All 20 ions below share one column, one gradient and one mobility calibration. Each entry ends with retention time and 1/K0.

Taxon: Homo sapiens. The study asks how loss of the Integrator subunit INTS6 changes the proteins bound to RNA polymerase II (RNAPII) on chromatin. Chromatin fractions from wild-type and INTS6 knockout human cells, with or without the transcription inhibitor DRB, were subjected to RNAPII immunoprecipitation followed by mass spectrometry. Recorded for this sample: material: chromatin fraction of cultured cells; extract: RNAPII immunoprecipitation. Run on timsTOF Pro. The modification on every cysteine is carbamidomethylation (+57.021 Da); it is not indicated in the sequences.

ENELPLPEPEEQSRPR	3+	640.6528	20.8	0.824
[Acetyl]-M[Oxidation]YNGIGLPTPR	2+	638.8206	30.6	0.970
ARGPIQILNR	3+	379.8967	18.3	0.733
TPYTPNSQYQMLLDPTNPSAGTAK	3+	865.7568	30.1	0.991
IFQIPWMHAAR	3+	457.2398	32.9	0.773
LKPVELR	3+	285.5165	12.7	0.660
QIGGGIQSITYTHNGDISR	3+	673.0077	20.6	0.892
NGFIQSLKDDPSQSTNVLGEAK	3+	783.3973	26.4	0.927
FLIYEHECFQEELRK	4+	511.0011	24.5	0.777
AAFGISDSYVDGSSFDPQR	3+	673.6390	30.5	0.917
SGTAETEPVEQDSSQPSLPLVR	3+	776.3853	26.4	0.969
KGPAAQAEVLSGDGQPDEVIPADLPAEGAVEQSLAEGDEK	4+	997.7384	34.0	1.156
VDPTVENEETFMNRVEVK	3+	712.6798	26.6	0.911
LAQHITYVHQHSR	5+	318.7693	7.7	0.672
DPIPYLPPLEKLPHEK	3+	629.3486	30.3	0.842
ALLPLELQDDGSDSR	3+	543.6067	32.1	0.797
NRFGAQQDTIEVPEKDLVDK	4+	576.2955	21.1	0.845
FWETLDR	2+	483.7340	23.8	0.809
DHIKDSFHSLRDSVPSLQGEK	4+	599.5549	21.1	0.833
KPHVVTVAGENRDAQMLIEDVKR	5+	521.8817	21.4	0.820